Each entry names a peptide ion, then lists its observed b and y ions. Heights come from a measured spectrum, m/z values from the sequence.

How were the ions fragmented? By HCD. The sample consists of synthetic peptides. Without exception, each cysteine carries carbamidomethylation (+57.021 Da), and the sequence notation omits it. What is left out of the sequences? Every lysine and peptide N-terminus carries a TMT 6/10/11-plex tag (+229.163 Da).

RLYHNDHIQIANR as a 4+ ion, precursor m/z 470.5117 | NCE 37
175.119	12	y1
193.639	1	b1++
289.162	2	y2
343.521	4	b6+++
360.199	16	y3
389.207	7	b7+++
400.242	7	b4++
426.246	1	y7++
426.902	1	b8+++
457.264	7	b5++
469.588	2	b9+++
473.283	27	y4
514.777	100	b6++
583.307	38	b7++
601.342	35	y5
639.849	4	b8++
662.419	1	b3
703.878	2	b9++
714.426	7	y6
799.478	2	b4
1028.547	8	b6

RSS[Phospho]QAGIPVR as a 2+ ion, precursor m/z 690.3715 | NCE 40
175.119	100	y1
371.240	32	y3
386.271	18	b1
448.713	4	b6++
505.255	3	b7++
541.346	6	y5
612.383	11	y6
740.441	14	y7

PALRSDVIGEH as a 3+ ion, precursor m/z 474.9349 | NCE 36
156.077	100	y1
285.119	2	y2
334.226	6	b4++
342.141	11	y3
398.260	10	b2
435.256	51	b6++
455.225	4	y4
484.790	13	b7++
511.344	6	b3
541.332	7	b8++
554.293	2	y5
569.843	17	b9++
634.364	20	b10++
869.504	2	b6
968.573	1	b7
1138.678	1	b9

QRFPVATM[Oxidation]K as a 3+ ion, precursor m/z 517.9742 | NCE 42
120.081	63	imm(F)
257.669	100	b2++
331.203	22	b3++
358.229	29	b1
376.276	84	y1
379.729	41	b4++
429.263	39	b5++
464.782	29	b6++
514.330	18	b2
515.306	24	b7++
523.311	10	y2
624.359	10	y3
661.398	8	b3
695.396	14	y4
857.519	12	b5
928.557	12	b6
1029.604	6	b7
1176.640	16	b8

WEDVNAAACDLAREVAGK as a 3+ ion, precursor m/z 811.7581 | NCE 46
376.276	20	y1
416.250	31	b1
433.297	36	y2
444.777	2	y6++
480.295	3	y7++
504.334	42	y3
536.837	22	y8++
545.292	28	b2
603.403	16	y4
660.319	100	b3
732.445	13	y5
759.387	23	b4
780.922	2	y13++
873.430	31	b5
944.468	16	b6
959.584	2	y7
1015.505	9	b7
1072.668	6	y8
1086.542	5	b8
1347.725	2	y10
1361.599	3	b10

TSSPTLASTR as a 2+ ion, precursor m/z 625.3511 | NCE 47
175.119	100	y1
276.167	17	y2
331.218	38	b1
363.199	16	y3
418.250	34	b2
434.236	16	y4
505.282	85	b3
547.320	11	y5
602.335	3	b4
648.367	5	y6
703.382	79	b5
745.420	22	y7
816.466	20	b6
832.452	7	y8
887.504	8	b7
919.484	14	y9
974.536	2	b8

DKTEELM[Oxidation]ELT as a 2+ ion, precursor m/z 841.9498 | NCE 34
120.066	5	y1
233.150	6	y2
345.197	19	b1
531.298	100	b5++
587.840	100	b6++
661.357	46	b7++
702.455	2	b2
725.879	53	b8++
782.421	13	b9++
803.503	2	b3
932.545	5	b4
1061.588	12	b5
1174.672	7	b6

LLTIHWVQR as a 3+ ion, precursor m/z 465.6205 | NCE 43
175.119	58	y1
303.178	19	y2
343.254	87	b1
363.196	14	y5++
402.246	54	y3
404.268	6	b5++
456.338	91	b2
557.386	100	b3
588.325	75	y4
670.470	20	b4
725.384	16	y5
807.529	2	b5
838.468	2	y6
939.516	2	y7

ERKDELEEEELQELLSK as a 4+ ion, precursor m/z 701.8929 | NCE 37
376.276	26	y1
453.594	2	b7+++
463.308	100	y2
494.303	14	b4++
496.608	4	b8+++
539.623	10	b9+++
558.824	4	b5++
576.392	64	y3
582.637	43	b10+++
615.366	2	b6++
620.331	21	b11+++
663.018	34	b12+++
679.888	8	b7++
689.476	22	y4
706.032	23	b13+++
743.727	2	b14+++
744.409	10	b8++
808.930	23	b9++
818.518	15	y5
873.452	92	b10++
929.994	42	b11++
946.577	3	y6
987.599	3	b4
994.023	31	b12++
1058.544	42	b13++
1115.086	5	b14++

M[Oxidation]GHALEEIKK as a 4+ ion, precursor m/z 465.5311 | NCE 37
286.147	71	b3++
321.665	21	b4++
367.270	13	y2++
376.276	18	y1
377.206	4	b1
378.207	3	b5++
423.812	21	y3++
434.227	9	b2
475.966	2	y8+++
488.334	44	y4++
494.973	2	y9+++
552.855	100	y5++
571.286	13	b3
609.397	66	y6++
642.323	6	b4
644.916	33	y7++
733.534	2	y2
741.956	1	y9++

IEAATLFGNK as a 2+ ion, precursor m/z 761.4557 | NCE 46
343.254	61	b1
376.276	30	y1
472.297	100	b2
490.319	14	y2
543.334	57	b3
547.340	34	y3
614.371	51	b4
694.409	23	y4
715.419	43	b5
807.493	9	y5
828.503	10	b6
908.540	5	y6
975.571	3	b7
979.577	3	y7
1032.593	2	b8
1050.615	2	y8
1179.657	2	y9

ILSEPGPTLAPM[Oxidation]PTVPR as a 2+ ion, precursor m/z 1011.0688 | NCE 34
175.119	2	y1
272.172	14	y2
343.254	64	b1
371.240	6	y3
456.338	42	b2
543.370	36	b3
569.341	11	y5
672.413	100	b4
675.366	2	y13++
769.466	5	b5
813.429	7	y7
826.487	8	b6
884.466	3	y8
997.550	2	y9
1024.588	3	b8
1137.672	5	b9
1195.650	2	y11
1208.709	13	b10
1252.672	2	y12
1349.725	14	y13
1565.799	2	y15